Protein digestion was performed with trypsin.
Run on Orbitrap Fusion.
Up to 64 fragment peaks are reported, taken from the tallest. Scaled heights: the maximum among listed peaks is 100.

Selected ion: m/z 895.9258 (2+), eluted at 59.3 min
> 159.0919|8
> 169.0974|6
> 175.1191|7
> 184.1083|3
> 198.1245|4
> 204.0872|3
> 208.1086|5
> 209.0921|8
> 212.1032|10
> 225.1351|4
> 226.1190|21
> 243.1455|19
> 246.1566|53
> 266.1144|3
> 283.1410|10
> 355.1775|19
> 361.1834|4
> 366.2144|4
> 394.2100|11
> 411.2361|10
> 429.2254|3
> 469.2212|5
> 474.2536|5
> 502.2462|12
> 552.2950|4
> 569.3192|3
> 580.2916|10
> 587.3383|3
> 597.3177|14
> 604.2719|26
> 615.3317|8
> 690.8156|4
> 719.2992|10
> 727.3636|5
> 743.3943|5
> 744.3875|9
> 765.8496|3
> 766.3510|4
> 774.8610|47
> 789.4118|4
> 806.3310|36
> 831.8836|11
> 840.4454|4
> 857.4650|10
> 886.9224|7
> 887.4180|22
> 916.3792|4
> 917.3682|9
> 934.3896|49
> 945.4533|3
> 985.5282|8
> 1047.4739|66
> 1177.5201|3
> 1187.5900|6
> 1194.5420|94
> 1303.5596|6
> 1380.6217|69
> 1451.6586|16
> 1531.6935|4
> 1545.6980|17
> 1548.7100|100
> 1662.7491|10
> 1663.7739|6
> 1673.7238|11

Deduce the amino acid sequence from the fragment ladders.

Precursor record: m/z 895.9258 | charge 2+ | neutral mass 1789.837 Da.

From a start of water plus a proton (19.018), the y ions read from the C-terminal end:
y1 175.1191: +156.1013 = R
y2 246.1566: +71.0375 = A
y3 361.1834: +115.0268 = D
y5 604.2719: +243.0885 = tentatively D + Q, or E + N, or G + W, order unknown
y6 719.2992: +115.0273 = D
y7 806.3310: +87.0318 = S
y8 934.3896: +128.0586 = Q
y9 1047.4739: +113.0843 = L/I
y10 1194.5420: +147.0681 = F
y11 1380.6217: +186.0797 = W
y12 1451.6586: +71.0369 = A
y13 1548.7100: +97.0514 = P
y14 1662.7491: +114.0391 = N
Spacing between the final y ion and MH+: 128.10 = K

In the b series, reading runs from the N-terminus and begins at a proton (1.007):
b2 243.1455: +242.1382 = tentatively E + L/I, or K + N, order unknown
b4 411.2361: +168.0906 = tentatively A + P, order unknown
b5 597.3177: +186.0816 = W
b6 744.3875: +147.0698 = F
b7 857.4650: +113.0775 = L/I
b8 985.5282: +128.0632 = Q
b10 1187.5900: +202.0618 = tentatively A + M, or C + V, or D + S, order unknown
b(n) 1545.6980: +358.1080 = residues not identified by this step
Delta (MH+ - H2O - last b): 227.14 = tentatively A + R, or L/I + N, or Q + V, order unknown

That gives KNPAWFLQSD<gap 243.0885>DAR; these steps do not settle the rest. L is written for L/I.

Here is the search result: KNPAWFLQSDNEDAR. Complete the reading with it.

NE weighs 243.086, for the gap of 243.0885.
Calculated mass 1789.838 Da; observed 1789.837 Da.

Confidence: very high, 99%
Peak identities:
175.12 → y1+
246.16 → y2+
361.18 → y3+
604.27 → y5+
719.30 → y6+
806.33 → y7+
934.39 → y8+
1047.47 → y9+
1194.54 → y10+
1380.62 → y11+
690.82 → y11++
1451.66 → y12+
1548.71 → y13+
774.86 → y13++
1662.75 → y14+
831.88 → y14++
243.15 → b2+
411.24 → b4+
597.32 → b5+
744.39 → b6+
857.47 → b7+
985.53 → b8+
1187.59 → b10+
1545.70 → b13+
916.38 → y8-H2O+
917.37 → y8-NH3+
1177.52 → y10-NH3+
1531.69 → y13-NH3+
765.85 → y13-H2O++
766.35 → y13-NH3++
225.14 → b2-H2O+
226.12 → b2-NH3+
394.21 → b4-NH3+
580.29 → b5-NH3+
727.36 → b6-NH3+
840.45 → b7-NH3+
569.32 → a5+
886.92 → prec-H2O++
887.42 → prec-NH3++
169.10 → PA internal
184.11 → NP-CO internal
212.10 → NP internal
283.14 → NPA internal
355.18 → PAW internal
469.22 → NPAW internal
502.25 → PAWF internal
615.33 → PAWFL internal
743.39 → PAWFLQ internal
159.09 → imm W
1663.77 → y14+ M+1